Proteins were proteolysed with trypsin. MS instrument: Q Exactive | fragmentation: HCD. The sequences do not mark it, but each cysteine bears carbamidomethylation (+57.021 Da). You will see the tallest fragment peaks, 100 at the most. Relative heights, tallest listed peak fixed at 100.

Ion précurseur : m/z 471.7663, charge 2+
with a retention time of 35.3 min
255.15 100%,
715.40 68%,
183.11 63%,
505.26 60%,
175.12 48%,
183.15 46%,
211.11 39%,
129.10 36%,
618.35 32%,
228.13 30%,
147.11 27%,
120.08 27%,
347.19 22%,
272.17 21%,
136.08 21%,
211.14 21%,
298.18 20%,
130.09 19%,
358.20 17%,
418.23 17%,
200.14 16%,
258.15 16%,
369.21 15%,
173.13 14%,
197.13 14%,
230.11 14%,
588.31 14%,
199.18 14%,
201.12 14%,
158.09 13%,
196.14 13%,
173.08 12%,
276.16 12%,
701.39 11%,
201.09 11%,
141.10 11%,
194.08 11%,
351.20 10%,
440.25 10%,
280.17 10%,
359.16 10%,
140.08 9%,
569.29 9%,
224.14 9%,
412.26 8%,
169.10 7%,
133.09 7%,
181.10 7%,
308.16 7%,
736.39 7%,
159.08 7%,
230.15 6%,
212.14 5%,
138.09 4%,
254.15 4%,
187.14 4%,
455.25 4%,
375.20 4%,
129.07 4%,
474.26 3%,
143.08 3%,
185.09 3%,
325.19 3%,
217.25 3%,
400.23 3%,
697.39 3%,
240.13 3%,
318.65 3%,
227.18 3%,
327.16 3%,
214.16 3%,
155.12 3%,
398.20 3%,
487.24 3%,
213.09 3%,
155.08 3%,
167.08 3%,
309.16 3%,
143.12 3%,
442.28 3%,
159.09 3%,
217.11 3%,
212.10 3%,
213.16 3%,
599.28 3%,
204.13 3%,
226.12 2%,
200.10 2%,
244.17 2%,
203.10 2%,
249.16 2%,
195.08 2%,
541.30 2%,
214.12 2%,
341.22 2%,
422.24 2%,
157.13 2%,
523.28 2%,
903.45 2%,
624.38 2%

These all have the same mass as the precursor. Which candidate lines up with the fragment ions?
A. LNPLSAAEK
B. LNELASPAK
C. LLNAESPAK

A.

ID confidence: 0.99
Labelled peaks:
* 129.10 = y1-H2O+
* 130.09 = y1-NH3+
* 147.11 = y1+
* 200.14 = a2+
* 211.11 = b2-NH3+
* 212.10 = internal SAA-H2O
* 228.13 = b2+
* 230.11 = internal SAA
* 258.15 = y2-H2O+
* 276.16 = y2+
* 280.17 = internal PLS-H2O
* 298.18 = internal PLS
* 308.16 = b3-NH3+
* 325.19 = b3+
* 347.19 = y3+
* 358.20 = y7++
* 359.16 = internal SAAE
* 418.23 = y4+
* 440.25 = internal PLSAA
* 505.26 = y5+
* 569.29 = internal PLSAAE
* 618.35 = y6+
* 697.39 = y7-H2O+
* 715.40 = y7+